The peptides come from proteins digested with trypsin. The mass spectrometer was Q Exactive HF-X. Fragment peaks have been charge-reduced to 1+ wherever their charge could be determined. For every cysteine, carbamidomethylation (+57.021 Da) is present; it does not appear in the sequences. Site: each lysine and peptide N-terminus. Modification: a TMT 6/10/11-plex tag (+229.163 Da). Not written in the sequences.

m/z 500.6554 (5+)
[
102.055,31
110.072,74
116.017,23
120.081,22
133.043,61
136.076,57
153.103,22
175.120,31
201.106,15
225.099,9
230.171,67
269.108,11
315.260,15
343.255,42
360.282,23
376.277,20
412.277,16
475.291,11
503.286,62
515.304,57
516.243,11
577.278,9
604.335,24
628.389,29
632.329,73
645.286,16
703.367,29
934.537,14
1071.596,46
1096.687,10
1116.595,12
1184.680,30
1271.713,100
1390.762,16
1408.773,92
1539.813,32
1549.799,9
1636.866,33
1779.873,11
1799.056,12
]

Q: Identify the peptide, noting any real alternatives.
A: LCEACPMHSLHKLCER
Estimated confidence: 99%
Could also be: none close

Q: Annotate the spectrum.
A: {"1271.713": "y8", "1408.773": "y9", "110.072": "Imm-H", "632.329": "b3", "230.171": "whole tag", "503.286": "b2", "133.043": "Imm-C(cam)", "1071.596": "y6", "343.255": "b1", "1636.866": "y11", "1539.813": "y10", "102.055": "Imm-E", "175.120": "y1", "1184.680": "y7", "703.367": "b4", "604.335": "a3", "1390.762": "y9-18", "315.260": "a1", "934.537": "y5", "269.108": "int MH", "475.291": "a2", "1779.873": "y12-17", "225.099": "int HS", "577.278": "y4"}

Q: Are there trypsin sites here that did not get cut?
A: 1, on the C-terminal side of K12.

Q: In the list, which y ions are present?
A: y1, y4, y5, y6, y7, y8, y9, y10 and y11.